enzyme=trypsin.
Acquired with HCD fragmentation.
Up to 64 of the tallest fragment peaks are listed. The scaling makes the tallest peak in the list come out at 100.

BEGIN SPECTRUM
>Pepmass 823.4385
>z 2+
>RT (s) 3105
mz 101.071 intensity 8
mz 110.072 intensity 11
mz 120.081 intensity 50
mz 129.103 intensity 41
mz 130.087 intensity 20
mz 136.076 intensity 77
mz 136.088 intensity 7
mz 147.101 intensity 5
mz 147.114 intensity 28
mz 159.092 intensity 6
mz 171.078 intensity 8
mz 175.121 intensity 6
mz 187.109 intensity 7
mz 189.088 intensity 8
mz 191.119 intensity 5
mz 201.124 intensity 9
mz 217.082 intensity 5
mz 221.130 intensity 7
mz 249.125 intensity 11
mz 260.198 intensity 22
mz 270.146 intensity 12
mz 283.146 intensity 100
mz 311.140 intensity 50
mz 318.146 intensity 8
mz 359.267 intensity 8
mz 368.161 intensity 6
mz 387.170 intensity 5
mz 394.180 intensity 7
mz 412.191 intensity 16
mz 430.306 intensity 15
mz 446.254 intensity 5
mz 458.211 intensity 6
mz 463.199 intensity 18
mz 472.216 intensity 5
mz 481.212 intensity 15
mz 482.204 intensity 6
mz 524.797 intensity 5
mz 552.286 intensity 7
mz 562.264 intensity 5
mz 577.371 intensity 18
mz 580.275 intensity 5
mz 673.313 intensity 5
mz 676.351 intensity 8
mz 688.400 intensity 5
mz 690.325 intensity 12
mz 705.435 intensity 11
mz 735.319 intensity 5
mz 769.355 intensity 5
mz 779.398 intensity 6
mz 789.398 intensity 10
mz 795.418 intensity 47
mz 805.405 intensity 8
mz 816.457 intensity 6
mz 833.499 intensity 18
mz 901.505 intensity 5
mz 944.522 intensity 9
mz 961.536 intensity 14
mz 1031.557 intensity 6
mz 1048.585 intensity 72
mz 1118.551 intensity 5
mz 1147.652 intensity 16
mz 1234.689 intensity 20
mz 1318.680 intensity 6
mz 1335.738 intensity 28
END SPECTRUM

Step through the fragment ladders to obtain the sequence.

Neutral precursor mass: 1644.862 Da, from m/z 823.4385 at charge 2+.

Stepping through the y ions from the C-terminus, beginning from water plus a proton (19.018):
y1 147.114: +128.096 = K
y2 260.198: +113.084 = L/I
y3 359.267: +99.069 = V
y4 430.306: +71.039 = A
y5 577.371: +147.065 = F
y6 705.435: +128.064 = Q
y7 833.499: +128.064 = Q
y9 1048.585: +215.086 = a gap that could be N + T, or Q + S
y10 1147.652: +99.067 = V
y11 1234.689: +87.037 = S
y12 1335.738: +101.049 = T
Spacing between the final y ion and MH+: 310.13 = a gap that could be F + Y

b ions in order from the N-terminus, measured from a proton (1.007):
b2 311.140: +310.133 = a gap that could be F + Y
b3 412.191: +101.051 = T

That gives <310.133>TSV<215.086>QQFAVLK; these steps do not settle the rest. L stands for leucine or isoleucine, which have the same mass.

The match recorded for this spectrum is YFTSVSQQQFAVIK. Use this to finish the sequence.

- YF: calculated 310.132, observed 310.133
- SQ: calculated 215.091, observed 215.086
Whole peptide: calculated 1644.851 Da, measured 1644.862.

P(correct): 99%
Fragment annotation:
101.071: imm Q
120.081: imm F
129.103: y1-H2O
130.087: y1-NH3
136.076: imm Y
147.114: y1
171.078: internal TS-H2O
187.109: internal SV
189.088: internal TS
221.130: internal FT-CO
249.125: internal FT
260.198: y2
283.146: a2
311.140: b2
359.267: y3
394.180: b3-H2O
412.191: b3
430.306: y4
472.216: internal SQQQ
481.212: b4-H2O
524.797: y9++
577.371: y5
580.275: b5-H2O
688.400: y6-NH3
705.435: y6
816.457: y7-NH3
833.499: y7
944.522: y8-NH3
961.536: y8
1031.557: y9-NH3
1048.585: y9
1147.652: y10
1234.689: y11
1335.738: y12